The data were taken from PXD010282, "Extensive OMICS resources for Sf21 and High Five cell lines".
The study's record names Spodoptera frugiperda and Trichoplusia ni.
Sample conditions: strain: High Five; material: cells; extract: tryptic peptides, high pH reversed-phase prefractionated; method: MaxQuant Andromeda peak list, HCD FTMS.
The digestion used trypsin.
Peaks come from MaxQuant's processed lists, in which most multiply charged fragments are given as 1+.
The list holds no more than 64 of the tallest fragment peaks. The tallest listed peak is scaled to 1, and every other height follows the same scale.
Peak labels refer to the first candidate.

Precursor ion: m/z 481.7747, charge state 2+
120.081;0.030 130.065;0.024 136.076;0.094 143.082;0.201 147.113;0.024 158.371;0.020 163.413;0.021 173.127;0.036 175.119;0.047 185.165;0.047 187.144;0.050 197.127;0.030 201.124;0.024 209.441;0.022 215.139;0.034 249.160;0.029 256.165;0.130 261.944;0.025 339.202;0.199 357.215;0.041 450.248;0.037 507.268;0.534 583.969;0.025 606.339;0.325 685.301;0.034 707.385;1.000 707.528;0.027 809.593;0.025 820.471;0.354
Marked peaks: 175.12 = y1 +R; 450.25 = y3 +QF; 507.27 = y4 +G; 606.34 = y5 +V; 707.39 = y6 +T; 820.47 = y7 +I; 143.08 = b1 +[+43.0058]-V; 256.17 = b2 +I; 357.22 = b3 +T; 339.20 = b3-H2O; 173.13 = int TV-CO; 187.14 = int IT-CO; 197.13 = int IT-H2O; 201.12 = int TV; 215.14 = int IT; 120.08 = F immonium
Leading candidate: [+43.0058]-VITVGQFR [likely]
Observed mass: 961.535 Da